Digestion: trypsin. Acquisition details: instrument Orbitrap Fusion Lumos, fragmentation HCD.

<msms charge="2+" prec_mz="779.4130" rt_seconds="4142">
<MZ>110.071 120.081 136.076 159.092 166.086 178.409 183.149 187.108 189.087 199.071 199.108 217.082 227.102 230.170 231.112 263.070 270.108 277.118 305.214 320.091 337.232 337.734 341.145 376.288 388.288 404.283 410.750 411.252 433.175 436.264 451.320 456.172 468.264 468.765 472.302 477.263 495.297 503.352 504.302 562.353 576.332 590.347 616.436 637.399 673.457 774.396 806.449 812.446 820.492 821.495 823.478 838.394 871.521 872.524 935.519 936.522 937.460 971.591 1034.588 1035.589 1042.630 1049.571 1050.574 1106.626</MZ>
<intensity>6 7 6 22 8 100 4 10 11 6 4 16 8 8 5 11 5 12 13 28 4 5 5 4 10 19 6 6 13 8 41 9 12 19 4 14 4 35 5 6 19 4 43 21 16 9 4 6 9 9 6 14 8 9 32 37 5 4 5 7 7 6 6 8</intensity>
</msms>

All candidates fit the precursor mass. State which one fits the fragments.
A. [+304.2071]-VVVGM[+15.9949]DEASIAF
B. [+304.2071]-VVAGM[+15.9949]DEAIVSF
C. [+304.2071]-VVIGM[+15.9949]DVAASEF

Choose C, [+304.2071]-VVIGM[+15.9949]DVAASEF.

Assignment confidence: 99%
Ion assignments: 120.08 Imm-F | 166.09 y1 | 277.12 y2-H2O | 305.21 intact tag | 320.09 int(GM[+15.9949]D) | 376.29 a1 | 404.28 b1 | 433.18 int(IGM[+15.9949]D) | 503.35 b2 | 616.44 b3 | 673.46 b4 | 820.49 b5 | 821.50 b5 isotope | 871.52 b6-CH4SO | 935.52 b6 | 936.52 b6 isotope | 1034.59 b7